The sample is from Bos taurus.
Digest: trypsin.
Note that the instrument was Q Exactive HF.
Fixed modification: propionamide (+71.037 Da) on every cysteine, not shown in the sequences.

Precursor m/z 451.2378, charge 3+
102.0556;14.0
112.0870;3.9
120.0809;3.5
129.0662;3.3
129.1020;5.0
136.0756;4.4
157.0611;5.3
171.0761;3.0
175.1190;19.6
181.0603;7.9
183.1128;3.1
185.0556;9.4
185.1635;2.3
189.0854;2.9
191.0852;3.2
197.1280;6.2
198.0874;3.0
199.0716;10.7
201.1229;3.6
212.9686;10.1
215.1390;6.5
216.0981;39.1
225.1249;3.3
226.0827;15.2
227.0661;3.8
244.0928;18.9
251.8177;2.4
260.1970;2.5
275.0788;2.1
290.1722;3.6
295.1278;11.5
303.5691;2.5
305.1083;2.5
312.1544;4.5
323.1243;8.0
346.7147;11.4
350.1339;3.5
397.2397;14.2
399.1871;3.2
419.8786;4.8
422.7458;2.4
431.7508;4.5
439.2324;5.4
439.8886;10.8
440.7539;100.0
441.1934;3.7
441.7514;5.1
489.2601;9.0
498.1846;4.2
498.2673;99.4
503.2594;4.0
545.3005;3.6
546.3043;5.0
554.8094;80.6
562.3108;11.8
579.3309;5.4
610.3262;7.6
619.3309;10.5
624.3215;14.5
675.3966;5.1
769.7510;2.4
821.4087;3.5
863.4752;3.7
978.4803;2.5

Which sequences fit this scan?
NEIDSTLTFRR
How sure: 99%
Other possibilities: none found

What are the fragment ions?
102.06 imm. E
112.09 imm. R-NH3
120.08 imm. F
171.08 ST-H2O internal
175.12 y1
189.09 ST internal
197.13 TL-H2O internal
215.14 TL internal
216.10 a2
226.08 b2-H2O
227.07 b2-NH3
244.09 b2
290.17 y4²⁺
346.71 y5²⁺
397.24 y6²⁺
431.75 y7-H2O²⁺
440.75 y7²⁺
489.26 y8-H2O²⁺
498.27 y8²⁺
554.81 y9²⁺
562.31 y4-NH3
579.33 y4
610.33 y10-H2O²⁺
619.33 y10²⁺
675.40 y5-NH3
863.48 y7-NH3

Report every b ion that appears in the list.
b2.

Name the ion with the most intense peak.
For m/z 440.7539, the assignment is y7²⁺: the last 7 residues (STLTFRR), charge 2+.

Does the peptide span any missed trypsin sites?
The enzyme failed to cut after R10, giving a count of 1.

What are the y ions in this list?
y1, y4, y5, y6, y7, y8, y9 and y10.